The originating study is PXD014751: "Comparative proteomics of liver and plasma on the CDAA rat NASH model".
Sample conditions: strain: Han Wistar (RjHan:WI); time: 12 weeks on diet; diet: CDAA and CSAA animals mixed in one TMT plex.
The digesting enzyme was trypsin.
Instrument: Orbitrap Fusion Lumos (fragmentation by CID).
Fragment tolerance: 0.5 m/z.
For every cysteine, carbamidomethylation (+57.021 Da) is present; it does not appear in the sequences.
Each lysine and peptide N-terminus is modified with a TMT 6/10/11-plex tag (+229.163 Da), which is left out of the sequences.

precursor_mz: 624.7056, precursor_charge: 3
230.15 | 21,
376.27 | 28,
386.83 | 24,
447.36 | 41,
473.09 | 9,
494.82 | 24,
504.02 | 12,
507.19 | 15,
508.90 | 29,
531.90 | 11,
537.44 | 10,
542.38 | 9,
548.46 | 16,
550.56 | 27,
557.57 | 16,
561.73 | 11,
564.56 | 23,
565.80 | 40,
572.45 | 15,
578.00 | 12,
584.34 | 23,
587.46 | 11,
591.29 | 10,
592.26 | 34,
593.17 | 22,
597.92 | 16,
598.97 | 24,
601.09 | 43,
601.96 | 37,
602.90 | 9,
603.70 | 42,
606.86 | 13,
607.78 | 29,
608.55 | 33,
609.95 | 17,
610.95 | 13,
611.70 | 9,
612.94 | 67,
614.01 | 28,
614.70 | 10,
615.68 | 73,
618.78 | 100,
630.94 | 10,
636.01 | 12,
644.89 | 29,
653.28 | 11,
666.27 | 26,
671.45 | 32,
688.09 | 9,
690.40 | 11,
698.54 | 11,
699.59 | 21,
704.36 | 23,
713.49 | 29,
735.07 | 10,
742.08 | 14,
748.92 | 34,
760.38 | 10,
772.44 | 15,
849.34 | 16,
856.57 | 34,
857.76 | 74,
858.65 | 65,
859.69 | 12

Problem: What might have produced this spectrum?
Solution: KANPFGGASHAK
Conf.: firm, 99%

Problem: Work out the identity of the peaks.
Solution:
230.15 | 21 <unknown>,
376.27 | 28 <y1>,
386.83 | 24 <b3(2+)>,
447.36 | 41 <y2>,
473.09 | 9 <unknown>,
494.82 | 24 <unknown>,
504.02 | 12 <unknown>,
507.19 | 15 <unknown>,
508.90 | 29 <b5(2+)>,
531.90 | 11 <unknown>,
537.44 | 10 <b6(2+)>,
542.38 | 9 <unknown>,
548.46 | 16 <unknown>,
550.56 | 27 <unknown>,
557.57 | 16 <unknown>,
561.73 | 11 <unknown>,
564.56 | 23 <unknown>,
565.80 | 40 <b7(2+)>,
572.45 | 15 <unknown>,
578.00 | 12 <unknown>,
584.34 | 23 <y3>,
587.46 | 11 <b1>,
591.29 | 10 <unknown>,
592.26 | 34 <unknown>,
593.17 | 22 <unknown>,
597.92 | 16 <unknown>,
598.97 | 24 <unknown>,
601.09 | 43 <unknown>,
601.96 | 37 <unknown>,
602.90 | 9 <unknown>,
603.70 | 42 <unknown>,
606.86 | 13 <unknown>,
607.78 | 29 <y10(2+)>,
608.55 | 33 <unknown>,
609.95 | 17 <unknown>,
610.95 | 13 <unknown>,
611.70 | 9 <unknown>,
612.94 | 67 <unknown>,
614.01 | 28 <unknown>,
614.70 | 10 <unknown>,
615.68 | 73 <unknown>,
618.78 | 100 <parent-18(3+)>,
630.94 | 10 <unknown>,
636.01 | 12 <unknown>,
644.89 | 29 <b9(2+)>,
653.28 | 11 <unknown>,
666.27 | 26 <unknown>,
671.45 | 32 <y4>,
688.09 | 9 <unknown>,
690.40 | 11 <unknown>,
698.54 | 11 <unknown>,
699.59 | 21 <unknown>,
704.36 | 23 <unknown>,
713.49 | 29 <b10(2+)>,
735.07 | 10 <unknown>,
742.08 | 14 <unknown>,
748.92 | 34 <b11(2+)>,
760.38 | 10 <unknown>,
772.44 | 15 <b3>,
849.34 | 16 <unknown>,
856.57 | 34 <y7>,
857.76 | 74 <unknown>,
858.65 | 65 <unknown>,
859.69 | 12 <unknown>